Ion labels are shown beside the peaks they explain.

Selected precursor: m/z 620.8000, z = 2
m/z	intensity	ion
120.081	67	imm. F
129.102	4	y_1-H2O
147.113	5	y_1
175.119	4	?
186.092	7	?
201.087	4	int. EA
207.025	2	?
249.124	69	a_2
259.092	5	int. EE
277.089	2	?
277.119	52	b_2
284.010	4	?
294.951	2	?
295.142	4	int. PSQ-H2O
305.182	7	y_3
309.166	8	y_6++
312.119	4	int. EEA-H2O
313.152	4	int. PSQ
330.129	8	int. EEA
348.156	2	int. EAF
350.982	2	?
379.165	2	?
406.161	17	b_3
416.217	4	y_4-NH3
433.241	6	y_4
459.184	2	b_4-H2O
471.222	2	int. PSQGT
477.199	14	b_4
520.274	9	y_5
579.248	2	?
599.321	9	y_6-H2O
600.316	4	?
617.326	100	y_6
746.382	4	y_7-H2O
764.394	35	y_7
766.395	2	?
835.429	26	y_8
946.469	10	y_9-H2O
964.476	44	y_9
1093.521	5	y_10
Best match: FEEAFPSQGTK (prob. 99%)
Molecular formula: C56H81N13O19 | Theoretical neutral mass: 1239.5772 Da | Explained intensity: 94% | Measured neutral mass: 1239.585 Da | Residues whose order the peaks leave open: G9-T10

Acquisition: The sample was prepared from Homo sapiens. MS/MS fragmentation: HCD.